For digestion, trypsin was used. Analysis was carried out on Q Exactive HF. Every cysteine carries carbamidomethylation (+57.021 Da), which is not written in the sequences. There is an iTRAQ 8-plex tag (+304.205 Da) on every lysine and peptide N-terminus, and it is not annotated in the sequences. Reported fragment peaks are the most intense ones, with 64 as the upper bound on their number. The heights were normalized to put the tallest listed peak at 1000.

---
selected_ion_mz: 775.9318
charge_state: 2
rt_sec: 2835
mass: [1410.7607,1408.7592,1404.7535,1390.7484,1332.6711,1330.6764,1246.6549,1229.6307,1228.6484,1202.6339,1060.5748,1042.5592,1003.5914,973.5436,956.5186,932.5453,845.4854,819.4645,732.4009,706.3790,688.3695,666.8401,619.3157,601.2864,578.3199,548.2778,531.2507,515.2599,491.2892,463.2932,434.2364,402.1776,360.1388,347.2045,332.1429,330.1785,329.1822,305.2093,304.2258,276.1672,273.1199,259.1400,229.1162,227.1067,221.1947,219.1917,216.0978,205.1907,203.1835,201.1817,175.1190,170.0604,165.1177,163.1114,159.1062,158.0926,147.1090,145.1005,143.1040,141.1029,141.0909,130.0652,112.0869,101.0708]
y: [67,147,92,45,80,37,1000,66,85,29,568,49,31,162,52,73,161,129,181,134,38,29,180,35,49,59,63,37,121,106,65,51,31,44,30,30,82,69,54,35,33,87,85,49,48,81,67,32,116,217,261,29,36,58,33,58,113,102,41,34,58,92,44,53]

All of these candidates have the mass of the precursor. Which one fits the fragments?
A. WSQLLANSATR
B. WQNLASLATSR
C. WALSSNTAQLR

Answer: A

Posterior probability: 0.99
Assignments: 175.1190 is y1; 276.1672 is y2; 347.2045 is y3; 434.2364 is y4; 548.2778 is y5; 619.3157 is y6; 732.4009 is y7; 845.4854 is y8; 973.5436 is y9; 1060.5748 is y10; 491.2892 is b1; 578.3199 is b2; 706.3790 is b3; 819.4645 is b4; 932.5453 is b5; 1003.5914 is b6; 158.0926 is y1-NH3; 259.1400 is y2-NH3; 330.1785 is y3-NH3; 531.2507 is y5-NH3; 956.5186 is y9-NH3; 1042.5592 is y10-H2O; 688.3695 is b3-H2O; 463.2932 is a1; 216.0978 is int. SQ; 273.1199 is int. ANS; 329.1822 is int. SQL; 101.0708 is imm. Q; 112.0869 is imm. R-NH3